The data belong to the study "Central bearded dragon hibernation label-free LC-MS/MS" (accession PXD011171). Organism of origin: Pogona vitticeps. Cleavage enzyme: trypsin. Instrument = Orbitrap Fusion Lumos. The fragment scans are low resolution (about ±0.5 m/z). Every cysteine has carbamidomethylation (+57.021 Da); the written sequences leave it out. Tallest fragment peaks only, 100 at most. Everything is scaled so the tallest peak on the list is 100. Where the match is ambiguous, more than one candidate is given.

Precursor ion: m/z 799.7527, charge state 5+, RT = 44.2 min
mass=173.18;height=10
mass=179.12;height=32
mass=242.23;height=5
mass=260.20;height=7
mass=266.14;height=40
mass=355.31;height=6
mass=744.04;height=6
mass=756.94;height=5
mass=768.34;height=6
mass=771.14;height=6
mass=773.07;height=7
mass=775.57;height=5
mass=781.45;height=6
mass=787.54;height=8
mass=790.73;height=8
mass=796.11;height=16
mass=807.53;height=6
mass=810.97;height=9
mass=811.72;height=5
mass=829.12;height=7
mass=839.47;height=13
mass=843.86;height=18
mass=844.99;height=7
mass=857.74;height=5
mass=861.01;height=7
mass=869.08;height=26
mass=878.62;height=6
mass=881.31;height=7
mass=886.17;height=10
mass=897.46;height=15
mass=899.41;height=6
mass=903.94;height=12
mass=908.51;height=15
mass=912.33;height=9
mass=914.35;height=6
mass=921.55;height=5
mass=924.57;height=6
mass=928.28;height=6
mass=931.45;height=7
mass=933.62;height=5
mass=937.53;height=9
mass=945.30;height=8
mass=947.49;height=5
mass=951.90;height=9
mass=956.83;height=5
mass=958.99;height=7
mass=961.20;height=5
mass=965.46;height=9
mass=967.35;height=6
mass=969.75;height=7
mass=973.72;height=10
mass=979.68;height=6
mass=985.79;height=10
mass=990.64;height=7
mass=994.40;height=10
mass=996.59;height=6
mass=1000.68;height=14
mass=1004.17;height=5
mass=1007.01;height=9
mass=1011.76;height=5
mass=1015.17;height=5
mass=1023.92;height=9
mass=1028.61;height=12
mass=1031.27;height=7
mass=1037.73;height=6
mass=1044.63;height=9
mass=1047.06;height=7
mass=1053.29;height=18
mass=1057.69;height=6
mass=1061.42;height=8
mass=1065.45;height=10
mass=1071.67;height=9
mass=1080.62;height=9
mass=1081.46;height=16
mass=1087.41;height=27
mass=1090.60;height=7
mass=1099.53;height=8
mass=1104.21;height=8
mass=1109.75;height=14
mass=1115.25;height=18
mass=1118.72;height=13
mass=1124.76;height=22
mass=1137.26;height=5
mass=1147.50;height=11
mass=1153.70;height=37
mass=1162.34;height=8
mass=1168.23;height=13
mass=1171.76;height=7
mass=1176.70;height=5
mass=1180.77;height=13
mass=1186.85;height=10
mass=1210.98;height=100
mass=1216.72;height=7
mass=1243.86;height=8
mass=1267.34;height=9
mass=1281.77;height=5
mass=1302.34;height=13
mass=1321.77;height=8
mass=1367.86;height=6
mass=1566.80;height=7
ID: TASLTSAGSVDGSRPRACTHSESSEAMGQVNHTMEVSC
Probability correct: 98%
PTMs: only the fixed ones
Molecular formula: C156H256N52O63S4
Monoisotopic mass: 3993.7310 Da
Precursor error: -1.0 ppm
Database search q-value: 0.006
Residues the ladder does not order: T1-A2, L4-D11, G12-E22, S23-A26, G28-N31, H32-M34
Peaks accounted for: b(2) at 173.18; y(1) at 179.12; b(3)-H2O at 242.23; b(3) at 260.20; y(2) at 266.14; b(4)-H2O at 355.31; b(27)(3+) at 912.33; b(11) at 990.64; b(20)(2+) or b(30)(3+) at 1007.01; b(22)(2+) at 1115.25; b(34)(3+) at 1168.23; b(35)(3+) at 1210.98; b(26)(2+) at 1302.34; b(27)(2+) at 1367.86; b(31)(2+) at 1566.80